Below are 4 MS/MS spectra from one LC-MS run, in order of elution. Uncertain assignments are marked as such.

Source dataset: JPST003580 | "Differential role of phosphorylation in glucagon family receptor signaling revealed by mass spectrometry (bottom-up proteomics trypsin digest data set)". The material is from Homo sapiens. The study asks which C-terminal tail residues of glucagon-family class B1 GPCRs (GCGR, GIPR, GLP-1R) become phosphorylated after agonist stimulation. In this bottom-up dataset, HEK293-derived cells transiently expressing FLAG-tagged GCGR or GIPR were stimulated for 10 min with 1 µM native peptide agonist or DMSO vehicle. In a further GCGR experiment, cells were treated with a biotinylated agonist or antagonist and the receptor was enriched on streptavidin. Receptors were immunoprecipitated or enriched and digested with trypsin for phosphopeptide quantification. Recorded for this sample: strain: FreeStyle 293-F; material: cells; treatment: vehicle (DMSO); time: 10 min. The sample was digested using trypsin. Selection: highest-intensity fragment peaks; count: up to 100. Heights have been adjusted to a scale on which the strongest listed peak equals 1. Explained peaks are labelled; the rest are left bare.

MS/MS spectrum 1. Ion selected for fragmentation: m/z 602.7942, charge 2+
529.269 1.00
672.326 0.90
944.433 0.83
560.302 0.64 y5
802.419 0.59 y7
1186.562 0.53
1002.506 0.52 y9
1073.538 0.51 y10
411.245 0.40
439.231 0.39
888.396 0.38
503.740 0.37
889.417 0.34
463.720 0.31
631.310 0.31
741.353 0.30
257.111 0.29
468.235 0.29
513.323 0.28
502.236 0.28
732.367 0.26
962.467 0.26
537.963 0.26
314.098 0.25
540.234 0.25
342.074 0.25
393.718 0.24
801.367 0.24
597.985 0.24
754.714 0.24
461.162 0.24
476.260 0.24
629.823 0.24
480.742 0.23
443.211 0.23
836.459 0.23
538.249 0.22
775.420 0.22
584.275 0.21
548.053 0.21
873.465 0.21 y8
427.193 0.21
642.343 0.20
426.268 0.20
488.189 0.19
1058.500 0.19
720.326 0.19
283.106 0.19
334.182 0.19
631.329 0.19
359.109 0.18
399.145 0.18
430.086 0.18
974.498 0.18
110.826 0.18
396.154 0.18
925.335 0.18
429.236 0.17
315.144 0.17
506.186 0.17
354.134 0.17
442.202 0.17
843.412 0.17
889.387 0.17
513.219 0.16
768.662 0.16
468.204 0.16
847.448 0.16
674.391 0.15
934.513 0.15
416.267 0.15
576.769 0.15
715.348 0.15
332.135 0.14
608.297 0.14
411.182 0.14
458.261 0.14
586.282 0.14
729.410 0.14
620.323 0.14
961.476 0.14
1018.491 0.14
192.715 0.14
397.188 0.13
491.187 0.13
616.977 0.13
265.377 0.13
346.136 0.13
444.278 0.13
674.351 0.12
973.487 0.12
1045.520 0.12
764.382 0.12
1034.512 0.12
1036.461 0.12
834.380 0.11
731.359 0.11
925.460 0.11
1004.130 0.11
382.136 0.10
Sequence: MAEAELVQEGK, probability 90%
Error: -5.6 ppm

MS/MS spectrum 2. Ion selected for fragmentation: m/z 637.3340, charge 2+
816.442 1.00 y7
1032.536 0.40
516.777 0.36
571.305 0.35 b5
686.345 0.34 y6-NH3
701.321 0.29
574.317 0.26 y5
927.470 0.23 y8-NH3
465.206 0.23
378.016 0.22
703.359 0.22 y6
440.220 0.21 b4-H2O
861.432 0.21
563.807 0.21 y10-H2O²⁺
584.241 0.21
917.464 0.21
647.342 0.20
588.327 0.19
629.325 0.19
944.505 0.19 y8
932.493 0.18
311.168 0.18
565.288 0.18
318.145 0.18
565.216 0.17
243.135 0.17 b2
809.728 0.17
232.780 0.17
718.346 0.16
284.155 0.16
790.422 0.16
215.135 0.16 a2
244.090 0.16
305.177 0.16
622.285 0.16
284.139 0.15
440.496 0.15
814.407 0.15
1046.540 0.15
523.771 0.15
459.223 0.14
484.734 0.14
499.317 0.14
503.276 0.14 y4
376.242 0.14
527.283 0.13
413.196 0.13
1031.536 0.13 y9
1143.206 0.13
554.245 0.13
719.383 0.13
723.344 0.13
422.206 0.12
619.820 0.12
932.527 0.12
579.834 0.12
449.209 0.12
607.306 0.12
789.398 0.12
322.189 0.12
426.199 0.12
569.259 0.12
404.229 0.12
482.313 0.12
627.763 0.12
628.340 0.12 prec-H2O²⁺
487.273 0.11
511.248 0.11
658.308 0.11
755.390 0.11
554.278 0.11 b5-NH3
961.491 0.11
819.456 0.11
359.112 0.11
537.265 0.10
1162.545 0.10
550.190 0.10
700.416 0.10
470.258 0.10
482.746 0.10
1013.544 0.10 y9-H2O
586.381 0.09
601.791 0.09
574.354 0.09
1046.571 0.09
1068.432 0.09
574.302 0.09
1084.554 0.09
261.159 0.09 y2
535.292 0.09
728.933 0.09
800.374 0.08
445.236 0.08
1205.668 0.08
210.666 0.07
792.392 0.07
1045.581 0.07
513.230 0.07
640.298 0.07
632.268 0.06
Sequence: ELSQIEAELNK, probability 99%
Error: -2.1 ppm

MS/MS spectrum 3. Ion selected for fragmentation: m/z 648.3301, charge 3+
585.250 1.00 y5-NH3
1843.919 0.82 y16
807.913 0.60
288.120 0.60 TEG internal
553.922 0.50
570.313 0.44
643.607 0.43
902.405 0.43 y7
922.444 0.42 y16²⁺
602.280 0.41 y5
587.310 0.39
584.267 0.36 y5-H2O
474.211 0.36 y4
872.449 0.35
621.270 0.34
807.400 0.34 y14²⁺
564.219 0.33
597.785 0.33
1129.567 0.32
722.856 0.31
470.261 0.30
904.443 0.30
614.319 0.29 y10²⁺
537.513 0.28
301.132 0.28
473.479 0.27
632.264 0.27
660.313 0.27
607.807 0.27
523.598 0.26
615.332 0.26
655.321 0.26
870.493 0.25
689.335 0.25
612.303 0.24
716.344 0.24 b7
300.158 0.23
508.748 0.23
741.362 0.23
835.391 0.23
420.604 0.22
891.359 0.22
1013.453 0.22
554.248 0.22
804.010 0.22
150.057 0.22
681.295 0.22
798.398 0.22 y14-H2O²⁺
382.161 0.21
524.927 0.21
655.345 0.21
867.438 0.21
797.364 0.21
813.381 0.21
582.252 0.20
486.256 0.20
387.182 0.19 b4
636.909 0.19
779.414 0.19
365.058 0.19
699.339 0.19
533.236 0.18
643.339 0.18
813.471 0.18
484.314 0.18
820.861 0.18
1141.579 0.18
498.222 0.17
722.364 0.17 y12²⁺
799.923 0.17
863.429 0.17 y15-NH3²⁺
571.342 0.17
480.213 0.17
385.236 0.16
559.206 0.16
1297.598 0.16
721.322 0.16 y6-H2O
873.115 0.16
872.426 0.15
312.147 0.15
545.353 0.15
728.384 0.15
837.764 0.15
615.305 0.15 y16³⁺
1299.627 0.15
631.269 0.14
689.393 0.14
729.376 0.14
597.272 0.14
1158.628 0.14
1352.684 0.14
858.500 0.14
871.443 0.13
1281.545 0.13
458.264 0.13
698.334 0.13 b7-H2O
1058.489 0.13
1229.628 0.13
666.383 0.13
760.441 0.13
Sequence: VTEGLTDVILYHQPDDK, probability 99%
Error: +0.1 ppm

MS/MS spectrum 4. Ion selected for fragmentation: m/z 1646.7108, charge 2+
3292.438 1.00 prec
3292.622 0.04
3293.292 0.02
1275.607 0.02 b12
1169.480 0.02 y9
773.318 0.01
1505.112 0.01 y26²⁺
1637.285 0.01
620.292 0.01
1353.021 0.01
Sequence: GLLGDATEEFIESLDSTTDEEEDEEEVYK, probability 60%; alternatively another sequence or form, probability 40%